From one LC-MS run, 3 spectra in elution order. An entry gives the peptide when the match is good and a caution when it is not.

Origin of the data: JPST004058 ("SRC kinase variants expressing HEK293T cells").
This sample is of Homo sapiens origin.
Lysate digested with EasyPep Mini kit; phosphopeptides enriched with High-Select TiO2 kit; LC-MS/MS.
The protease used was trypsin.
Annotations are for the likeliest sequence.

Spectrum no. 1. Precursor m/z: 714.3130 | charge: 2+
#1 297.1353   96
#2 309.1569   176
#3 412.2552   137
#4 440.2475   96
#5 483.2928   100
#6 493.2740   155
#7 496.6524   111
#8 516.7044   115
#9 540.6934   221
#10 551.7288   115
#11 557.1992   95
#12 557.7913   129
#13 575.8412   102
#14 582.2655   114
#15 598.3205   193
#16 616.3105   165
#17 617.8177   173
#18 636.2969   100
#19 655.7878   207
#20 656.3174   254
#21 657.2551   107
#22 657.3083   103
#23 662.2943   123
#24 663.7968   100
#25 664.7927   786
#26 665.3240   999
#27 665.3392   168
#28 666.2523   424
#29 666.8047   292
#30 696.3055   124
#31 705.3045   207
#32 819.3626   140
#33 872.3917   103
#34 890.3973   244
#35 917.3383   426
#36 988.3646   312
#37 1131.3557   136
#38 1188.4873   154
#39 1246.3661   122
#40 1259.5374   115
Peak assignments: y9 (917.3383), y10 (988.3646), y12 (1188.4873), y13 (1259.5374), b5 (440.2475), b7 (598.3205), y9-H3PO4 (819.3626), y10-H3PO4 (890.3973), b4-H2O (309.1569), b6-H2O (493.2740), a5 (412.2552), p-H3PO4^2 (665.3240), p-H2O^2 (705.3045)
Proposed sequence: PAASIASGGSNSS[Phospho]NK (prob. 0.25) / PAASIASGGSNS[Phospho]SNK (prob. 0.25) / PAASIASGGS[Phospho]NSSNK (prob. 0.25) / PAASIAS[Phospho]GGSNSSNK (prob. 0.15)
Localization is not certain.
Precursor neutral mass: 1426.611 Da

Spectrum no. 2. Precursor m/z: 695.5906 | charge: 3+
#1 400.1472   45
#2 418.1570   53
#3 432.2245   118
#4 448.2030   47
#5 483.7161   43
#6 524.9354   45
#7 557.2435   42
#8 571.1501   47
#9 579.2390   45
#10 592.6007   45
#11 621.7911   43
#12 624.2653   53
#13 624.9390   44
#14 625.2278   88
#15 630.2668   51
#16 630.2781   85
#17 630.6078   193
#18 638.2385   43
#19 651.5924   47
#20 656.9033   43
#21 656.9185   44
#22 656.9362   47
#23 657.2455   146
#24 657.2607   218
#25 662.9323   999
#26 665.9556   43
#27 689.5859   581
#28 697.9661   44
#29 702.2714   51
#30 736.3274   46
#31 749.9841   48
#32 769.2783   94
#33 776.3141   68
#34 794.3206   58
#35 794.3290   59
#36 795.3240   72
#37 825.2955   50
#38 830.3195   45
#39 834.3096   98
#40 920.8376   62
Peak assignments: no ion series assigned
Proposed sequence: none found
Precursor neutral mass: 2083.750 Da

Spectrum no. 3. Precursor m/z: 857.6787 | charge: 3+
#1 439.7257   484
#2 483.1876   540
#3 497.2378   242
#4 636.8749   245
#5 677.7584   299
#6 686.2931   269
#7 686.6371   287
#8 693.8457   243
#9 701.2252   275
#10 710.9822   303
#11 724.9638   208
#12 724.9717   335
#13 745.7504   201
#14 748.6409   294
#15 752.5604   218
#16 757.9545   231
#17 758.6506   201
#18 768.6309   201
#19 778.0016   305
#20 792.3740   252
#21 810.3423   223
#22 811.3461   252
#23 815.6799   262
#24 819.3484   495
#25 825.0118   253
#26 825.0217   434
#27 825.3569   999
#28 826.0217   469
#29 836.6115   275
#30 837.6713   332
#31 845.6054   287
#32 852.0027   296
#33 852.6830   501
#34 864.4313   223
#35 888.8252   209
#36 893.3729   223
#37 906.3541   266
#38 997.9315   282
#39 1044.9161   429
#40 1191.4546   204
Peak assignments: no ion series assigned
Proposed sequence: no confident match
Precursor neutral mass: 2570.014 Da